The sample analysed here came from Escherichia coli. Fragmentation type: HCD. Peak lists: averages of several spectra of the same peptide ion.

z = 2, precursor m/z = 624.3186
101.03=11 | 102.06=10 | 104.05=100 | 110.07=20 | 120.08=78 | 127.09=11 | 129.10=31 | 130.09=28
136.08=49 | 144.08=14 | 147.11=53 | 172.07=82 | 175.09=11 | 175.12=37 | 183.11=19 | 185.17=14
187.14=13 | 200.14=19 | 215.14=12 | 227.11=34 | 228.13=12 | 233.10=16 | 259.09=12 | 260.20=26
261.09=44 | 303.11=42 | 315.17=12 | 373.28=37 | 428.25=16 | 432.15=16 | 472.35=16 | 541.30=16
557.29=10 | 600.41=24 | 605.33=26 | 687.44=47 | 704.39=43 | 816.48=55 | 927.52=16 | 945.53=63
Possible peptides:
1. (+43.01)-GAMEESGAVLIK, probability 0.99
Modifications: carbamylation on the N-terminus; Molecular formula: C52H90N14O19S; Share of listed intensity explained: 64%; Backbone bonds with an ion: 10 of 11; Source protein: Mannitol-1-phosphate 5-dehydrogenase (mtlD, P09424); Location: 250-261; Species: Escherichia coli; Residues whose order the peaks leave open: G7-A8
Explained peaks:
| m/z | ion |
|---|---|
| 104.05 | imm M |
| 172.07 | b2 |
| 945.53 | y9 |
| 816.48 | y8 |
| 147.11 | y1 |
| 687.44 | y7 |
| 261.09 | internal ME |
| 303.11 | b3 |
| 373.28 | y3 |
| 129.10 | y1-H2O |
| 130.09 | y1-NH3 |
| 260.20 | y2 |
| 600.41 | y6 |
| 432.15 | b4 |
| 472.35 | y4 |
| 927.52 | y9-H2O |
| 233.10 | internal ME-CO |
| 144.08 | a2 |
| 259.09 | internal EE |
| 228.13 | internal GAV |
| 315.17 | internal SGAV |
| 101.03 | b1 |
| 102.06 | imm E |